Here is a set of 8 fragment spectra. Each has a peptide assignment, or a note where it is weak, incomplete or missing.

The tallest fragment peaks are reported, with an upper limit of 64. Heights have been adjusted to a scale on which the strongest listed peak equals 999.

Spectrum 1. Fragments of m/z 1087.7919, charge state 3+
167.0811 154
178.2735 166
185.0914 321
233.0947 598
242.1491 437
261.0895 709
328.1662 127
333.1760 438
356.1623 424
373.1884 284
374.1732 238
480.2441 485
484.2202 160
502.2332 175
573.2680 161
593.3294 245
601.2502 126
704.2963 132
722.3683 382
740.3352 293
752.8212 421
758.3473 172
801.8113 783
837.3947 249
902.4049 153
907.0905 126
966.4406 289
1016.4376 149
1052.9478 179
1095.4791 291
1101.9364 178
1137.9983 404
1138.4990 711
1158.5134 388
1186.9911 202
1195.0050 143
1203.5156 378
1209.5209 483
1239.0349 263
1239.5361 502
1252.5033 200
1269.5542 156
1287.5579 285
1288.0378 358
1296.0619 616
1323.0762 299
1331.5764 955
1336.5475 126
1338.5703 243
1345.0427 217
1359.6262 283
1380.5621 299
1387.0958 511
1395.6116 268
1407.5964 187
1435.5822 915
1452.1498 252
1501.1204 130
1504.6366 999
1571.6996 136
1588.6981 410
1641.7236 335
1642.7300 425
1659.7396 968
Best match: EMLQANAMGLRDEEAPS[Phospho]ENEEDELFGEK (prob. 0.99)
Modifications: phosphorylation on S17
Interpreted peaks: 333.1760 (y3), 480.2441 (y4), 593.3294 (y5), 722.3683 (y6), 837.3947 (y7), 966.4406 (y8), 1095.4791 (y9), 1209.5209 (y10), 1338.5703 (y11), 801.8113 (y13^2+), 1101.9364 (y18^2+), 1186.9911 (y20^2+), 1252.5033 (y21^2+), 1288.0378 (y22^2+), 1345.0427 (y23^2+), 1380.5621 (y24^2+), 261.0895 (b2), 374.1732 (b3), 502.2332 (b4), 573.2680 (b5), 758.3473 (b7), 1588.6981 (b14), 1659.7396 (b15), 1407.5964 (y12-H3PO4), 704.2963 (y12-H3PO4^2+), 1504.6366 (y13-H3PO4), 752.8212 (y13-H3PO4^2+), 1052.9478 (y18-H3PO4^2+), 1137.9983 (y20-H3PO4^2+), 1203.5156 (y21-H3PO4^2+), 1239.0349 (y22-H3PO4^2+), 1296.0619 (y23-H3PO4^2+), 1336.5475 (y23-NH3^2+), 1331.5764 (y24-H3PO4^2+), 1395.6116 (y25-H3PO4^2+), 1435.5822 (y25-H2O^2+), 1452.1498 (y26-H3PO4^2+), 356.1623 (b3-H2O), 484.2202 (b4-H2O), 740.3352 (b7-H2O), 1641.7236 (b15-H2O), 1642.7300 (b15-NH3), 233.0947 (a2), 242.1491 (internal LQ), 373.1884 (internal MLQ), 1138.4990 (y20-H3PO4^2+ M+1), 1239.5361 (y22-H3PO4^2+ M+1)

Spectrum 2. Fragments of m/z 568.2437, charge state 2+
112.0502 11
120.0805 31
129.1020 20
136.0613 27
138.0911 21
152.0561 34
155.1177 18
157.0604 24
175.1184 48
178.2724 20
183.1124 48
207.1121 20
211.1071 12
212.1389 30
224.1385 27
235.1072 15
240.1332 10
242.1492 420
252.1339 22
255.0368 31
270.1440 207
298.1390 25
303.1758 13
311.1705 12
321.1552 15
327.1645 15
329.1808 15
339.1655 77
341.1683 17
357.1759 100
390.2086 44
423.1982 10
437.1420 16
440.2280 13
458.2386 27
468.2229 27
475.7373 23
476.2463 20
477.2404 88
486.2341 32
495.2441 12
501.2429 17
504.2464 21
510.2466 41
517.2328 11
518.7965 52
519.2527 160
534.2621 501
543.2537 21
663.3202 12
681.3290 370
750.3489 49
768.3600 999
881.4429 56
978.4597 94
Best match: SS[Phospho]ISFGSSQR (prob. 0.90) or S[Phospho]SISFGSSQR (prob. 0.05)
The fragments leave the site open.
Modifications: phosphorylation on S2
Interpreted peaks, assuming the first: 175.1184 (y1), 303.1758 (y2), 390.2086 (y3), 477.2404 (y4), 534.2621 (y5), 681.3290 (y6), 341.1683 (y6^2+), 768.3600 (y7), 881.4429 (y8), 255.0368 (b2), 517.2328 (y5-NH3), 663.3202 (y6-H2O), 750.3489 (y7-H2O), 475.7373 (y9-H3PO4^2+), 157.0604 (b2-H3PO4), 270.1440 (b3-H3PO4), 357.1759 (b4-H3PO4), 437.1420 (b4-H2O), 504.2464 (b5-H3PO4), 519.2527 (parent-H3PO4^2+), 207.1121 (internal SF-CO), 235.1072 (internal SF), 120.0805 (imm F), 476.2463 (y9-H3PO4^2+ M+1)

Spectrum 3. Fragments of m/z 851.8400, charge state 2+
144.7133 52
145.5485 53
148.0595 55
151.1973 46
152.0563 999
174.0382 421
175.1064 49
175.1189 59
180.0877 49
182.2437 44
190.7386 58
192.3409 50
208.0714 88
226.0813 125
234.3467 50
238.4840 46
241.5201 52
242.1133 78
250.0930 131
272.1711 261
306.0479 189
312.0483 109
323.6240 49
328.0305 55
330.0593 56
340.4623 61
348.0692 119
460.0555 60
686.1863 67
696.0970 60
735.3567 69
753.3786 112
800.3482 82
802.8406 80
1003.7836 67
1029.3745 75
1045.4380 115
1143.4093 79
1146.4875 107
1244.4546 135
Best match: no peptide assigned

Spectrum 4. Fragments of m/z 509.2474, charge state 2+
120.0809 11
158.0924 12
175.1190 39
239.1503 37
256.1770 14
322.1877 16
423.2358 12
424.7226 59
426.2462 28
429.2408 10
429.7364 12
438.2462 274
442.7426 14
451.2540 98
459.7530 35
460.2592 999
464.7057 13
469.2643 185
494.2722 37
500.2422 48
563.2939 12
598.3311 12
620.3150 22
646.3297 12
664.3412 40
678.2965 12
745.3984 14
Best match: VRTS[Phospho]ATFR (prob. 0.85) or VRT[Phospho]SATFR (prob. 0.10)
The fragments leave the site open.
Modifications: phosphorylation on S4
Interpreted peaks, assuming the first: 175.1190 (y1), 322.1877 (y2), 423.2358 (y3), 494.2722 (y4), 256.1770 (b2), 158.0924 (y1-NH3), 563.2939 (y5-H3PO4), 664.3412 (y6-H3PO4), 239.1503 (b2-NH3), 426.2462 (b4-H3PO4), 598.3311 (b6-H3PO4), 678.2965 (b6-H2O), 745.3984 (b7-H3PO4), 460.2592 (parent-H3PO4^2+), 500.2422 (parent-H2O^2+), 120.0809 (imm F)

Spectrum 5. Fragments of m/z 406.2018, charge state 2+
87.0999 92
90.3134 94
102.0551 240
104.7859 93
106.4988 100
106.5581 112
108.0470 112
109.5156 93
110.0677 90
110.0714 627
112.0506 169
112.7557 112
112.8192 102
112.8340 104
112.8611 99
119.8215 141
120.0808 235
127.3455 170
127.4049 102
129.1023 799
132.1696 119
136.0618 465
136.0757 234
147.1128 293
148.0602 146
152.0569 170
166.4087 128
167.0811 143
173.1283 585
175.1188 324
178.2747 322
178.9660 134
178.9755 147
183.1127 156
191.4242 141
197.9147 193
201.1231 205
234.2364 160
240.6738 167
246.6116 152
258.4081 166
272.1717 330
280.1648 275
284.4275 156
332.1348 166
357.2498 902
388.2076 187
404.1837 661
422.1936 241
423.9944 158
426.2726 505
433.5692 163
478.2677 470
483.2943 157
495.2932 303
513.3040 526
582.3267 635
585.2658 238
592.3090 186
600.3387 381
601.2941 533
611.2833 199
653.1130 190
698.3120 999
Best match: LSSS[Phospho]PLK (prob. 0.95)
Modifications: phosphorylation on S4
Interpreted peaks: 147.1128 (y1), 357.2498 (y3), 611.2833 (y5), 698.3120 (y6), 201.1231 (b2), 129.1023 (y1-H2O), 426.2726 (y4-H3PO4), 513.3040 (y5-H3PO4), 600.3387 (y6-H3PO4), 183.1127 (b2-H2O), 173.1283 (a2)

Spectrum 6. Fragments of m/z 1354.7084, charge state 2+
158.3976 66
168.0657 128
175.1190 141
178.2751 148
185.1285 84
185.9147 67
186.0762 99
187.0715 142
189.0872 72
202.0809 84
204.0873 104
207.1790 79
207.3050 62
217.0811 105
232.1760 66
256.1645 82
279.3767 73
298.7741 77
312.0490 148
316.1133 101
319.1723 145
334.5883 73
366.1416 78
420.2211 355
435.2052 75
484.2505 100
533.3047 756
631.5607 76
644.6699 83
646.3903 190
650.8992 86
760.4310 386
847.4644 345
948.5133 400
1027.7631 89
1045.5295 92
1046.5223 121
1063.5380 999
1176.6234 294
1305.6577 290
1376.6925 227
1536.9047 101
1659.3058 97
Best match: unknown

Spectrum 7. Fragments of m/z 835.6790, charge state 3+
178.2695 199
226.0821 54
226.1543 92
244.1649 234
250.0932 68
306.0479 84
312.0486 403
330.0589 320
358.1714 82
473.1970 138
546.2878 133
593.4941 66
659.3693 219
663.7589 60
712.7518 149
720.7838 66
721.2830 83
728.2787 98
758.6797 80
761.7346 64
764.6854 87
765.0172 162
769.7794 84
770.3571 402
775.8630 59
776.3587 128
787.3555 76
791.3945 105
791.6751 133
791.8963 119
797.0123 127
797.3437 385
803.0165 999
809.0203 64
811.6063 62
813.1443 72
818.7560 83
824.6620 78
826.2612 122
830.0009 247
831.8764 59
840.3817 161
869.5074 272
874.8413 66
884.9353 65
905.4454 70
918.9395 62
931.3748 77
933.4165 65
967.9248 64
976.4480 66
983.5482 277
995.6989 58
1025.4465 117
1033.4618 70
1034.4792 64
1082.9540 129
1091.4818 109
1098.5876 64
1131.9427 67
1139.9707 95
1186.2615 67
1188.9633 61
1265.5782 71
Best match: KNDDS[Phospho]ADERES[Phospho]DNPILTSNPK (prob. 0.99)
Modifications: phosphorylation on S5 and phosphorylation on S11
Interpreted peaks: 244.1649 (y2), 546.2878 (y5), 659.3693 (y6), 869.5074 (y8), 983.5482 (y9), 1098.5876 (y10), 1265.5782 (y11), 775.8630 (y13^2+), 840.3817 (y14^2+), 933.4165 (y16^2+), 1131.9427 (y19^2+), 1188.9633 (y20^2+), 358.1714 (b3), 473.1970 (b4), 826.2612 (b7), 761.7346 (b12^2+), 818.7560 (b13^2+), 226.1543 (y2-H2O), 791.3945 (y14-H3PO4^2+), 831.8764 (y14-NH3^2+), 967.9248 (y17-H3PO4^2+), 1082.9540 (y19-H3PO4^2+), 1139.9707 (y20-H3PO4^2+), 728.2787 (b7-H3PO4), 712.7518 (b12-H3PO4^2+), 769.7794 (b13-H3PO4^2+), 874.8413 (b15-H3PO4^2+), 931.3748 (b16-H3PO4^2+), 803.0165 (parent-H3PO4^3+), 830.0009 (parent-NH3^3+), 791.8963 (y14-H3PO4^2+ M+1)

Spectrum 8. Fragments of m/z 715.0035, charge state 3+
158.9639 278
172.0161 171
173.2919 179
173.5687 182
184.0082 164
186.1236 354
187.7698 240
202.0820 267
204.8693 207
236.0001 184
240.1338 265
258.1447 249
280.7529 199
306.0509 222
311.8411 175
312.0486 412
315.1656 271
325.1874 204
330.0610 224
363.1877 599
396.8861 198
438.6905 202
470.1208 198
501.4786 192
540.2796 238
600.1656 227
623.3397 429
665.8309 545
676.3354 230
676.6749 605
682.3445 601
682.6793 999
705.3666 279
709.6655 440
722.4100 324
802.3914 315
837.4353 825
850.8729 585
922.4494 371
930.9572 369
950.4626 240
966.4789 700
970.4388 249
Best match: no reliable match

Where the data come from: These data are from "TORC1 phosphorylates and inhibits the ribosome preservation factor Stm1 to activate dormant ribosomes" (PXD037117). The study covers Saccharomyces cerevisiae and Homo sapiens. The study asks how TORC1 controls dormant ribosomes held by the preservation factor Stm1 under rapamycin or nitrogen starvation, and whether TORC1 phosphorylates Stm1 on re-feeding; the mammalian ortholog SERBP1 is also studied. Cells lysed in guanidine HCl, reduced, alkylated with chloroacetamide, trypsin digested, C18 desalted, Fe(III)-IMAC phosphopeptide enrichment; EASY-nLC 1200 C18 nanoLC, Orbitrap Fusion Lumos DDA with HCD and Orbitrap MS2. Source instrument: Orbitrap Fusion Lumos.